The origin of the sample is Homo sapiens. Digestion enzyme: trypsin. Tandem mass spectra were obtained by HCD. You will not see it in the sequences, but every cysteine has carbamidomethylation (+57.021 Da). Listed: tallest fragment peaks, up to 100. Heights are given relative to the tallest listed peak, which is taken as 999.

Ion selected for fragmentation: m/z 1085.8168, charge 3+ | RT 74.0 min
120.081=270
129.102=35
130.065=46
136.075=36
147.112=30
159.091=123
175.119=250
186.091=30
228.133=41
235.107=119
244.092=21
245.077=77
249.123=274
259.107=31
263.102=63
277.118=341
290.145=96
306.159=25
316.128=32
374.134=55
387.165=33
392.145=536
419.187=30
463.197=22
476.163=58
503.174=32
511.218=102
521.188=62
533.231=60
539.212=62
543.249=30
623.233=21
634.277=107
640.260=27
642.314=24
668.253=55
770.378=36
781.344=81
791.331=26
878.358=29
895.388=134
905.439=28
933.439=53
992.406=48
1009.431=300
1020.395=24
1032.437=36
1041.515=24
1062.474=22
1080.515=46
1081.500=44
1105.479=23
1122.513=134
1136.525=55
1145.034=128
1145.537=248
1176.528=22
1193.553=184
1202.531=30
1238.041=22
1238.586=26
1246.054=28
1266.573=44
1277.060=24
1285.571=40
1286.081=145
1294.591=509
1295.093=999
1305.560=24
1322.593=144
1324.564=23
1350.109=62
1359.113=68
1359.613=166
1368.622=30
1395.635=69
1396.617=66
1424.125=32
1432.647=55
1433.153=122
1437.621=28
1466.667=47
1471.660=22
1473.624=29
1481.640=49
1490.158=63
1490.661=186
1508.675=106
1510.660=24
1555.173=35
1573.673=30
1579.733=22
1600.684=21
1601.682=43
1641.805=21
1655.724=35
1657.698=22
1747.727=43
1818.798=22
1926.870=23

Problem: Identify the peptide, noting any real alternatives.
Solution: FEDFEPSDSRVQYFWEALNNFTNEDR (0.99)

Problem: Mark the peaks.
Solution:
1295.093: y21²⁺ isotope
392.145: b3
1294.591: y21²⁺
277.118: b2
1009.431: y8
249.123: a2
120.081: F immonium
175.119: y1
1145.537: y18²⁺ isotope
1490.661: y12-H2O
1193.553: y10
1359.613: y22²⁺ isotope
1286.081: y21-NH3²⁺
1322.593: y11
895.388: y7
1122.513: y9
1145.034: y18²⁺
159.091: W immonium
1433.153: y23²⁺ isotope
235.107: DF-CO internal
634.277: y5
1508.675: y12
511.218: a4
290.145: y2
781.344: y6
245.077: ED internal
1359.113: y22²⁺
1490.158: y24²⁺
263.102: DF internal
1350.109: y22-H2O²⁺
521.188: EDFE internal
539.212: b4
533.231: y4
668.253: b5
1432.647: y23²⁺
374.134: b3-H2O
1136.525: y18-NH3²⁺
1481.640: y24-NH3²⁺
992.406: y8-NH3
228.133: VQ internal
1285.571: y21-H2O²⁺
136.075: Y immonium
1655.724: y13
387.165: WEA internal
316.128: WE internal
1424.125: y23-NH3²⁺
259.107: b2-H2O
419.187: y3
543.249: PSDSR internal
878.358: y7-NH3
1246.054: y20²⁺
1437.621: b12
640.260: a5
1305.560: y11-NH3
642.314: PSDSRV internal
1105.479: y9-NH3
1176.528: y10-NH3
1238.041: b20²⁺
1818.798: y14
463.197: FWE internal
244.092: NE internal
1600.684: b13

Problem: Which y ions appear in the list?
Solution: y1, y2, y3, y4, y5, y6, y7, y8, y9, y10, y11, y12, y13, y14, y18, y20, y21, y22, y23 and y24.

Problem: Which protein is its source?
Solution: E3 ubiquitin-protein ligase HECTD3 (HECTD3, Q5T447), residues 760 to 785.

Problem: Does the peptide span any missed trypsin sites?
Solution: 1 missed: after R10.

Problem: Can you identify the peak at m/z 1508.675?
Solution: The identity of the m/z 1508.675 peak is y12: the last 12 residues (WEALNNFTNEDR), charge 1+.